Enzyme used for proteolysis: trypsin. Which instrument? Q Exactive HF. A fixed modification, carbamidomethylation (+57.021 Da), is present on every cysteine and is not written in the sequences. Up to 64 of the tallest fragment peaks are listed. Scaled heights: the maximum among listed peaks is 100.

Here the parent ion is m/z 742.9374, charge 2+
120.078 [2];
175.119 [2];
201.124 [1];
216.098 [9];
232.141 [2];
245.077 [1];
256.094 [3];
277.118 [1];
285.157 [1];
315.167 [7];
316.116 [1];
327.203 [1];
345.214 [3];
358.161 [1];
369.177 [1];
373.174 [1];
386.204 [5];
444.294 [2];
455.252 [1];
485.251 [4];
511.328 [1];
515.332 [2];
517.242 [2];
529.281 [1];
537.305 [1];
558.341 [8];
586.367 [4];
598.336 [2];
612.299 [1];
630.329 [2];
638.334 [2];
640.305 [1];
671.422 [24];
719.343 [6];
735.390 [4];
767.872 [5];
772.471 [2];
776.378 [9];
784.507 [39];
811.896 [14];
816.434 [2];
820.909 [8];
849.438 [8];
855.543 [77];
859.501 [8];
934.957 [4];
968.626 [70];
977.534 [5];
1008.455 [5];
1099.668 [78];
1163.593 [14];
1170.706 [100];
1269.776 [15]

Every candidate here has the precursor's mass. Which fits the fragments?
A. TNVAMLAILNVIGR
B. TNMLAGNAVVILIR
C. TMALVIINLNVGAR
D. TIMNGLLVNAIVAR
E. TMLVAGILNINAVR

A
Matched fragment ions of the b and y series: 16 for A, 3 for B, 1 for C, 5 for D and 1 for E.

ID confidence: 99%
Annotated peaks:
y(1) 175.119
b(2) 216.098
y(2) 232.141
int. NVA 285.157
b(3) 315.167
int. LNV 327.203
b(4)-NH3 369.177
b(4) 386.204
y(4) 444.294
b(5) 517.242
y(5) 558.341
b(6) 630.329
y(6) 671.422
y(7) 784.507
y(8) 855.543
y(9) 968.626
y(10) 1099.668
y(11) 1170.706
y(12) 1269.776